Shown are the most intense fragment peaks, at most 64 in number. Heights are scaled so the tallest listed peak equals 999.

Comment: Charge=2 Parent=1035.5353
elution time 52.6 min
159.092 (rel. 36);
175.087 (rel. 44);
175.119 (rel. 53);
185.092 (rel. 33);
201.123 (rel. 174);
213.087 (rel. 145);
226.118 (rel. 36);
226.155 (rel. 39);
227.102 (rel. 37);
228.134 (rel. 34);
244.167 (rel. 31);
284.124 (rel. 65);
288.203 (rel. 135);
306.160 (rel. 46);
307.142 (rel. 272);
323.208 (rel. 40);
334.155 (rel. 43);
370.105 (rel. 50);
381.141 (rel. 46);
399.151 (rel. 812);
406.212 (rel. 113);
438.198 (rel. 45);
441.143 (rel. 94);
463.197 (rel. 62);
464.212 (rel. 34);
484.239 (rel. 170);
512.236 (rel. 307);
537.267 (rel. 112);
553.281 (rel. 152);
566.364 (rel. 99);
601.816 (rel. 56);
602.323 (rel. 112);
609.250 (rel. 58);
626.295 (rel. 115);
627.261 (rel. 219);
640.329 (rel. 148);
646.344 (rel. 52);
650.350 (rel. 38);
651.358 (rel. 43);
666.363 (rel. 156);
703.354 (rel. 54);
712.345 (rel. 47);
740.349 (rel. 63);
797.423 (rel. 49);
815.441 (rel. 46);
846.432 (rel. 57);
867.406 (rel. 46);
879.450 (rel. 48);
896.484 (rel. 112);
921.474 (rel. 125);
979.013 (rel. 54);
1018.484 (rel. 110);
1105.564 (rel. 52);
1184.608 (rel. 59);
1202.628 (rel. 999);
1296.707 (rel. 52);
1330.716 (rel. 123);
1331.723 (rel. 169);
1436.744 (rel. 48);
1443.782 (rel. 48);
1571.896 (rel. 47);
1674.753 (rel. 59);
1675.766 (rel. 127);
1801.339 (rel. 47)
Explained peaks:
307.142  y2 +C(+57.02)K
406.212  y3 +V
553.281  y4 +F
666.363  y5 +L
1105.564  y9
1202.628  y10 +P
601.816  y10 2+
1330.716  y11 +K
815.441  y14 2+ +ADI
921.474  y16 2+ +PD
512.236  b5
627.261  b6 +D
740.349  b7 +I
1184.608  y10-H2O
609.250  b6-H2O
201.123  a2
484.239  a5
185.092  int. PD-CO
213.087  int. PD
226.155  int. KP
227.102  int. PE
284.124  int. PDA
323.208  int. KPP
399.151  int. PDAD
438.198  int. PPEN
537.267  int. PPENV
640.329  int. PDADIK
650.350  int. PPENVL
1331.723  y11 13C
Best hit: DLPDADIKPPENVLFVC(+57.02)K
Chance of being right: 99%
Modifications: carbamidomethylation on C17; Molecular formula: C93H148N22O29S; Calculated monoisotopic mass: 2069.0503 Da; Mass error: +2.8 ppm; Share of listed intensity explained: 69%; Backbone bonds with an ion: 11 of 17; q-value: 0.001; Protein: Peptidyl-prolyl cis-trans isomerase-like 4 (PPIL4, Q8WUA2); Location: 229-246; Organism: Homo sapiens; Precursor neutral mass: 2069.056 Da; Cleavage: one end was not made by the enzyme

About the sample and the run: Sampled organism(s): Homo sapiens. Conditions of this sample: strain: HEK293T; material: cells; treatment: paclitaxel (mitotic arrest); time: mitosis; medium: DMEM with 10% fetal bovine serum; extract: anti-FLAG immunoprecipitation, in-gel digest. The protease here was trypsin. Recorded with HCD fragmentation (instrument: Q Exactive HF).